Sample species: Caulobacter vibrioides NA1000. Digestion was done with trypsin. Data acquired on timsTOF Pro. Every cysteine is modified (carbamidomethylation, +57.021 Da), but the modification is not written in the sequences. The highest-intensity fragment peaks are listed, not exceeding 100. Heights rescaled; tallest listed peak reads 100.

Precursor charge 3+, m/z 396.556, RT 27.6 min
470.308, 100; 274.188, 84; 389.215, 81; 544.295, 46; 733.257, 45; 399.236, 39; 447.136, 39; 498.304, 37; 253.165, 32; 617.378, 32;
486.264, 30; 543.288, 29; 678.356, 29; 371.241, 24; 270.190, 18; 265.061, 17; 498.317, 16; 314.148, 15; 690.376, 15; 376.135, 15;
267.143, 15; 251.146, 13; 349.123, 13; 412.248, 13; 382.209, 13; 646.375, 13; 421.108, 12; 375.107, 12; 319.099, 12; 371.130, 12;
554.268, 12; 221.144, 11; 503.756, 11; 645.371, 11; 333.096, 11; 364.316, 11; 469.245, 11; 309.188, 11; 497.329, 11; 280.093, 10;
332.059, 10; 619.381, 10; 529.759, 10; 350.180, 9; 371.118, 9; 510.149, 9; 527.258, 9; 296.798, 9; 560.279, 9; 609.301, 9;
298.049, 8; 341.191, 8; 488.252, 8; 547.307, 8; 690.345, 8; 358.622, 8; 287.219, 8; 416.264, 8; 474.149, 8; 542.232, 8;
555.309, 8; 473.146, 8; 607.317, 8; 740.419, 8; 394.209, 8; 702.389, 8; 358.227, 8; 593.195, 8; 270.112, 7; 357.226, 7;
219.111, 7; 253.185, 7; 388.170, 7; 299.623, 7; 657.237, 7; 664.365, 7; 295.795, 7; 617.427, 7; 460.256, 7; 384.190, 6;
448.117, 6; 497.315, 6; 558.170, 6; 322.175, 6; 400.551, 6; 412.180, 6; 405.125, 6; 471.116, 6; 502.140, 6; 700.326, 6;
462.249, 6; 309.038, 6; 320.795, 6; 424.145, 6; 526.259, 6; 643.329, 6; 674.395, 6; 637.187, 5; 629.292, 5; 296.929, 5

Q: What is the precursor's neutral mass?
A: Neutral mass: 1186.646 Da; formula: (m/z − 1.00728) × 3.

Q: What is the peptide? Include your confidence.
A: LREVFGPDVR, probability 99%

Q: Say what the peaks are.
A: 470.308 is a4 | 274.188 is y2 | 389.215 is y3 | 399.236 is b3 | 498.304 is b4 | 253.165 is b2-NH3 | 617.378 is a5 | 486.264 is y4 | 543.288 is y5 | 371.241 is a3 | 270.190 is b2 | 382.209 is b3-NH3 | 645.371 is b5 | 469.245 is y4-NH3 | 690.345 is y6 | 702.389 is b6 | 526.259 is y5-NH3 | 674.395 is a6

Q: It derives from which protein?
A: Protein CicA (cicA, B8GX15), residues 182 to 191.

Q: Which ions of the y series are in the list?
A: y2, y3, y4, y5 and y6.

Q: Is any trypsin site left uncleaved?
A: Total missed: 1 (after R2).